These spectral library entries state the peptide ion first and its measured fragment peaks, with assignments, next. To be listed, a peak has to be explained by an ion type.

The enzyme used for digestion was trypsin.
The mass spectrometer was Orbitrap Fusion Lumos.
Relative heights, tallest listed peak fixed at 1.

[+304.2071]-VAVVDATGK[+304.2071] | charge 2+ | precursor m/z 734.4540
(305.21,0.38) tag ion
(376.29,0.35) a1
(404.28,1.00) b1
(451.32,0.24) y1
(475.32,0.80) b2
(508.34,0.44) y2
(546.39,0.11) a3
(574.39,0.78) b3
(609.39,0.36) y3
(673.46,0.41) b4
(680.42,0.73) y4
(725.45,0.14) prec-H2O++
(788.48,0.76) b5
(795.45,0.59) y5
(859.52,0.24) b6
(894.52,0.53) y6
(960.57,0.21) b7
(993.59,0.25) y7
(1017.59,0.08) b8
(1064.62,0.59) y8
Assignment confidence: almost certain, 99%